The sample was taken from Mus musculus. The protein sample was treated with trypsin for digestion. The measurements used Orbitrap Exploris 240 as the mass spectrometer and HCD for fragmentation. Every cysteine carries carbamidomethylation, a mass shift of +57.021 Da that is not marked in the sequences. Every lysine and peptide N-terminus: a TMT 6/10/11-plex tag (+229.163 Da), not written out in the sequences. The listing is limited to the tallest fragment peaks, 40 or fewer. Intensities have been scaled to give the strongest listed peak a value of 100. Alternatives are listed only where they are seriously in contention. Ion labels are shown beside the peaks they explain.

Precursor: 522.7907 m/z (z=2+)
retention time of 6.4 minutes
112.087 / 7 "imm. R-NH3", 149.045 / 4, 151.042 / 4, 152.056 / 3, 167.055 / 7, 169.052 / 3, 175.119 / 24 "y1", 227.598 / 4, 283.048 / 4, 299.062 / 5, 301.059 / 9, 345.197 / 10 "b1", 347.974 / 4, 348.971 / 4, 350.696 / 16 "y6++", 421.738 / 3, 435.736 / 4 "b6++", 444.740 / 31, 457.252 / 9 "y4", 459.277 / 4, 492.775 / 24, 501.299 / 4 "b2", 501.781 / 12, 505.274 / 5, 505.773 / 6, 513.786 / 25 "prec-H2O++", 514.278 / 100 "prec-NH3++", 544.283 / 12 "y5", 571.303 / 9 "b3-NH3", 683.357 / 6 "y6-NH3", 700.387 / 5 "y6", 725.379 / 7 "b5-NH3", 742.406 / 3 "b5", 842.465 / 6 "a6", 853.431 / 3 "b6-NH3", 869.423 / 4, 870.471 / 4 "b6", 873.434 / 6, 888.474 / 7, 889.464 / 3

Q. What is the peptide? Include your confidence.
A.
- DRSPGQR, high, 95%

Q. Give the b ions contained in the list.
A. b1, b2, b5 and b6.